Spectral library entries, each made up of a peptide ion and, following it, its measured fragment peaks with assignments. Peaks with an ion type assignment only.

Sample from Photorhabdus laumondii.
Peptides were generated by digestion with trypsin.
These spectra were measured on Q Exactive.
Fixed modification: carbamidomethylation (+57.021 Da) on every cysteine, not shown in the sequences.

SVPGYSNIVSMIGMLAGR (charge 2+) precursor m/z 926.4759
136.076 8 imm. Y
155.082 15 int. PG
159.113 16 a2
175.119 4 y1
185.129 3 int. LA
187.108 5 b2
232.141 8 y2
256.166 4 a3
303.178 8 y3
315.167 2 int. SNI
318.145 16 int. PGY
323.171 2 b4-H2O
405.178 10 int. PGYS
414.239 2 int. SNIV
416.262 8 y4
486.235 2 b5-H2O
519.220 15 int. PGYSN
547.305 4 y5
604.321 37 y6
632.305 29 int. PGYSNI
717.409 15 y7
800.393 4 b8-H2O
801.384 2 b8-NH3
818.406 5 b8
824.421 9 y16-H2O 2+
833.427 100 y16 2+
848.448 16 y8
917.471 3 b9
935.481 62 y9
1034.550 82 y10
1147.634 17 y11
1261.677 17 y12
1348.710 27 y13
1511.777 5 y14
1568.796 8 y15
1665.850 12 y16
Confidence: 99%

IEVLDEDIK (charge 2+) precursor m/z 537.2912
84.045 2 imm. E-H2O
84.082 2 imm. K-NH3
86.097 100 imm. L/I
102.056 4 imm. E
129.103 5 y1-H2O
130.087 2 y1-NH3
147.113 7 y1
185.165 4 int. VL-CO
201.123 4 int. EV-CO
213.160 3 int. VL
215.139 46 a2
229.119 4 int. EV
242.186 1 y2-H2O
243.134 52 b2
245.077 2 int. DE
260.197 14 y2
328.188 2 int. VLD
342.202 7 b3
358.162 1 int. LDE
360.104 6 int. DED
375.224 4 y3
457.228 1 int. EVLD
473.188 7 int. LDED
486.258 2 y4-H2O
504.266 6 y4
619.294 14 y5
732.378 20 y6
831.447 37 y7
942.478 4 y8-H2O
960.490 15 y8
Confidence: 99%

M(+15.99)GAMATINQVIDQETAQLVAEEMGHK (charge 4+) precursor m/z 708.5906
205.065 18 b2
228.134 14 int. IN
229.118 8 int. ID
243.109 29 int. NQ
244.092 17 int. DQ
276.102 23 b3
341.193 10 y3
342.179 8 int. NQV
357.177 9 int. IDQ
373.135 10 int. DQE
407.143 12 b4
472.233 16 y4
474.181 8 int. DQET
478.178 14 b5
486.218 13 int. IDQE
561.216 37 b6-H2O
562.212 9 b6-H2O isotope
579.227 33 b6
601.276 15 y5
674.299 28 b7-H2O
692.312 19 b7
721.854 8 y13 2+
730.319 26 y6
776.876 8 y14-H2O 2+
777.372 14 y14-NH3 2+
785.883 10 y14 2+
801.356 83 y7
806.353 9 b8
843.395 30 y15 2+
899.937 39 y16 2+
900.432 100 y8
916.399 8 b9-H2O
917.390 11 b9-NH3
934.413 26 b9
949.472 14 y17 2+
1013.509 49 y9
1124.544 11 y10-NH3
1141.568 29 y10
1212.606 28 y11
1313.656 31 y12
1442.700 13 y13
Confidence: 98%